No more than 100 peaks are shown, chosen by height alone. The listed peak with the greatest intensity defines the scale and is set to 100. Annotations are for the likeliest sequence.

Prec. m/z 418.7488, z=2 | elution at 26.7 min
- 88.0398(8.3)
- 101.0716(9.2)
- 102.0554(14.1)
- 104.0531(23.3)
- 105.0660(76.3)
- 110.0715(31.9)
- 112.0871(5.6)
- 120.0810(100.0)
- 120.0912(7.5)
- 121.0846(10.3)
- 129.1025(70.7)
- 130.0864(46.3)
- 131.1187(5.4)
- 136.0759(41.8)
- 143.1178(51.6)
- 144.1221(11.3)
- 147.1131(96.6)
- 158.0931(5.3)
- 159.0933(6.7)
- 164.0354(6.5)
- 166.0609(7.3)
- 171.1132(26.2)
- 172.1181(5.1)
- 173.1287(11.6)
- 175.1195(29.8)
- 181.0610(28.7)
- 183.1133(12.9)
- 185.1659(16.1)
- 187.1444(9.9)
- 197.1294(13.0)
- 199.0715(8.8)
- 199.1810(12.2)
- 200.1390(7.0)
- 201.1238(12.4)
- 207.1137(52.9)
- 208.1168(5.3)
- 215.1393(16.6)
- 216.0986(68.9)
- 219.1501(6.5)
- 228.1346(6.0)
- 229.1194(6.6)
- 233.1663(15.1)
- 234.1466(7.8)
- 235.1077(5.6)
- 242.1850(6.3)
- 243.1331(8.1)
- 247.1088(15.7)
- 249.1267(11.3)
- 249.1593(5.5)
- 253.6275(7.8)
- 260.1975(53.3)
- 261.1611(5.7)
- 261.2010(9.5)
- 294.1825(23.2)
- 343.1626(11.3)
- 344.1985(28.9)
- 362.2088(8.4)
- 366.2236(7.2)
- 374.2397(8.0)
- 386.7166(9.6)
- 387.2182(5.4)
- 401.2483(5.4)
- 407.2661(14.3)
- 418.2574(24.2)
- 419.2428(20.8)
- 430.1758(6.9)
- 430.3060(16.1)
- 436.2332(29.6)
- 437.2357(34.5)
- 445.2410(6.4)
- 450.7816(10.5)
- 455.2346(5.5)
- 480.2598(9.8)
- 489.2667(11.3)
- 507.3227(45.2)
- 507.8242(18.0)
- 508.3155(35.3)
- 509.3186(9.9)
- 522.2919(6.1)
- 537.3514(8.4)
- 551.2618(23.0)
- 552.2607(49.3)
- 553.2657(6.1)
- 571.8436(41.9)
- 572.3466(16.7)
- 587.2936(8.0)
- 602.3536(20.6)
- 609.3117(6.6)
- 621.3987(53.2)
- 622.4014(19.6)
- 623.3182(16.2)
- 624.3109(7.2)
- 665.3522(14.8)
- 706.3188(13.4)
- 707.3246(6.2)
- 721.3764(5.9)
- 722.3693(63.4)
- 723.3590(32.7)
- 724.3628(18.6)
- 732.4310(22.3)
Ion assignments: 147.1131 is y1+ +K, 260.1975 is y2+ +L, 407.2661 is y3+ +F, 508.3155 is y4+ +T, 621.3987 is y5+ +I, 216.0986 is b2+ +SQ, 129.1025 is y1-H2O+, 130.0864 is y1-NH3+, 242.1850 is y2-H2O+, 732.4310 is y6-NH3+, 366.2236 is y6-H2O++, 199.0715 is b2-NH3+, 344.1985 is int ITF-H2O, 362.2088 is int ITF, 101.0716 is imm(Q), 120.0810 is imm(F), 121.0846 is imm(F) 13C, 261.2010 is y2+ 13C, 509.3186 is y4+ 13C, 622.4014 is y5+ 13C
Top candidate: SQITFLK
How sure: 99%
PTMs: none
Calculated mass: 835.4804 Da
Mass error: +3.2 ppm
Intensity explained: 34%
Bond coverage: 5 of 6
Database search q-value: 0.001
Observed mass: 835.483 Da

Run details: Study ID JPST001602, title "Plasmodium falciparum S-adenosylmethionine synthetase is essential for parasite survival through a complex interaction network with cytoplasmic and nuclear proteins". Sample details: organism: Plasmodium falciparum; strain: NF54; extract: streptavidin pull-down of biotinylated proteins; method: nanoLC-MS/MS Orbitrap Exploris 480 DDA positive mode. Peptides were produced with trypsin as the protease. The data were collected using HCD fragmentation.